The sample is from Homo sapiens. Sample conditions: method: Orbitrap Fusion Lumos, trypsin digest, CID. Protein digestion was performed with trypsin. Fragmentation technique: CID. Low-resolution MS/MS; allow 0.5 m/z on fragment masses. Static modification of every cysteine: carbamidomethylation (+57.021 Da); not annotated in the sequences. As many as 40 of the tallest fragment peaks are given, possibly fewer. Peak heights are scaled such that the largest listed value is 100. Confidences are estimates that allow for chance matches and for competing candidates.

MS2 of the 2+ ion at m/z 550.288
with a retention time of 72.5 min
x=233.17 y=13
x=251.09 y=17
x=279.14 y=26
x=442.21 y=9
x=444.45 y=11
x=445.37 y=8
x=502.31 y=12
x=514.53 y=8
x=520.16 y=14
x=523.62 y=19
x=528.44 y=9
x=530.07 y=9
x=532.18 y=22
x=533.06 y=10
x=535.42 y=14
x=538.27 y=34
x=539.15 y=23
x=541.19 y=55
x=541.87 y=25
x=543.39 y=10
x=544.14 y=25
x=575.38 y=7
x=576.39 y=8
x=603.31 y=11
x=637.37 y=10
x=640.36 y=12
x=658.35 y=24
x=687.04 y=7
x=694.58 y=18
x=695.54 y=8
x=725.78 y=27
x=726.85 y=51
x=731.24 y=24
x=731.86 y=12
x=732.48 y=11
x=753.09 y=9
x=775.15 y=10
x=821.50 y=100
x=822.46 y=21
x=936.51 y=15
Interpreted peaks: 444.45: y(4); 543.39: y(5); 658.35: y(6); 821.50: y(7); 936.51: y(8); 279.14: b(2); 442.21: b(3); 640.36: y(6)-H2O; 251.09: a(2); 541.19: parent-H2O²⁺
Top candidate: YDYDVALIK, confident
Modified residues: none | Formula: C52H78N10O16 | Monoisotopic mass: 1098.5597 Da | Intensity explained: 37% | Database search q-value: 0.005 | Neutral mass: 1098.561 Da